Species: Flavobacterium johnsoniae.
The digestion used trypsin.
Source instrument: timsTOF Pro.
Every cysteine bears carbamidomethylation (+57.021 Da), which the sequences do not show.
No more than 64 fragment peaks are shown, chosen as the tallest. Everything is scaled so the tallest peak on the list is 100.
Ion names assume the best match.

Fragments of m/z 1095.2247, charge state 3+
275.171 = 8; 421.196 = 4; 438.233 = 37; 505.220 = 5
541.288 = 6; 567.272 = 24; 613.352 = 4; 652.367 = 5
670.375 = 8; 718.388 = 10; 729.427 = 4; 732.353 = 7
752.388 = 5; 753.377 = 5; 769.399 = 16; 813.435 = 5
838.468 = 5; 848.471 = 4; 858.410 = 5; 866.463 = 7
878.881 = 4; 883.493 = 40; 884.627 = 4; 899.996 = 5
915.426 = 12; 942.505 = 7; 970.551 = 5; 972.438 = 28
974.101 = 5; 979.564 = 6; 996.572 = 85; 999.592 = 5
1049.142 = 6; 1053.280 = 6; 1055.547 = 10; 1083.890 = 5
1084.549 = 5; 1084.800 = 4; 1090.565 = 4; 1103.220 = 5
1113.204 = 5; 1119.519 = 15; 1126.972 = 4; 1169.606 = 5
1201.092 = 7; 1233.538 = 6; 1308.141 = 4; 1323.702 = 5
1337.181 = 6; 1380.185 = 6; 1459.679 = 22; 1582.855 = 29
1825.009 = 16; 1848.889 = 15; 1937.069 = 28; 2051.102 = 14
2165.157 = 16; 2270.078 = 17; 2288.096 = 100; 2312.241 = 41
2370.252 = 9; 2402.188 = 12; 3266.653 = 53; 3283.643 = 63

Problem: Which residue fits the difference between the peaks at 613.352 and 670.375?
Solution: The residue matching the gap of 57.023 is glycine (G), residue mass 57.021.

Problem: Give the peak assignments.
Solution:
- y2, 275.171
- y6-NH3^2, 421.196
- y3, 438.233
- y4, 567.272
- b6, 613.352
- b7-H2O, 652.367
- b7, 670.375
- y6, 858.410
- b9-NH3, 866.463
- b9, 883.493
- y7, 915.426
- y8, 972.438
- b10-NH3, 979.564
- b10, 996.572
- y9, 1119.519
- y20^2, 1201.092
- y10, 1233.538
- b15, 1582.855
- y15, 1848.889
- b18, 1937.069
- b19, 2051.102
- b20, 2165.157
- y19-H2O, 2270.078
- y19, 2288.096
- b21, 2312.241
- parent, 3283.643

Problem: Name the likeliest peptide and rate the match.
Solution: ILIDASGNVIPDNLFLQINNFGGQYEYQK 99%